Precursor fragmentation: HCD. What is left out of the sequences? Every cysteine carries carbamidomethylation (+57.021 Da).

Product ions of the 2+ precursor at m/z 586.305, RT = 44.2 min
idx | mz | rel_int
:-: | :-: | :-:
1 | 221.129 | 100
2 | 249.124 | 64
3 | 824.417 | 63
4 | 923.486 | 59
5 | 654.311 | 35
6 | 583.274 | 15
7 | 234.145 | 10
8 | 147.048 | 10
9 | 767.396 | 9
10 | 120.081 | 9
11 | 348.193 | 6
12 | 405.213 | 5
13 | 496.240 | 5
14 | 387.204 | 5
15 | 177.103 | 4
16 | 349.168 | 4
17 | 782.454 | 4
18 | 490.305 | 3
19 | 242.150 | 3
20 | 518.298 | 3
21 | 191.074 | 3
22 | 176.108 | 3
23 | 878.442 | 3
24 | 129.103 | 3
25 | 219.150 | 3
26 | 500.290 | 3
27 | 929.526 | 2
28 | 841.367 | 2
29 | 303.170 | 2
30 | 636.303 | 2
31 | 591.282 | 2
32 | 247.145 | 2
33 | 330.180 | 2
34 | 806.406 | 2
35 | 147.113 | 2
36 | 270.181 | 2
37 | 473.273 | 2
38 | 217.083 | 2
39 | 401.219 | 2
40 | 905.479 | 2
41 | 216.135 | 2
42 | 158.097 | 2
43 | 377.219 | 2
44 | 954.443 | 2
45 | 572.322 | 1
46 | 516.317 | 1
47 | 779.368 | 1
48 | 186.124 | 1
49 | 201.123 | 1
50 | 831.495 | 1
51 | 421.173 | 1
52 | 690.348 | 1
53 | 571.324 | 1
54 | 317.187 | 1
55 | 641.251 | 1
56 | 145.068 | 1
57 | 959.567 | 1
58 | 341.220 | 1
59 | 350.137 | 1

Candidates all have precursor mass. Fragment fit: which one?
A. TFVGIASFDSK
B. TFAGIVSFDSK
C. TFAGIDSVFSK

The answer is TFVGIASFDSK, option A. Number of matched b and y ions: 13 for A, 7 for B and 4 for C.

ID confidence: very strong, 99%
What each peak is: 120.081 = Imm-F, 129.103 = y1-H2O, 147.113 = y1, 216.135 = y2-H2O, 219.150 = FV-CO internal, 221.129 = a2, 234.145 = y2, 242.150 = GIA internal, 247.145 = FV internal, 249.124 = b2, 270.181 = VGI internal, 330.180 = b3-H2O, 341.220 = VGIA internal, 348.193 = b3, 349.168 = y3, 350.137 = SFD internal, 377.219 = a4, 387.204 = b4-H2O, 405.213 = b4, 421.173 = ASFD internal, 490.305 = a5, 496.240 = y4, 500.290 = b5-H2O, 518.298 = b5, 571.324 = b6-H2O, 583.274 = y5, 636.303 = y6-H2O, 654.311 = y6, 767.396 = y7, 806.406 = y8-H2O, 824.417 = y8, 905.479 = y9-H2O, 923.486 = y9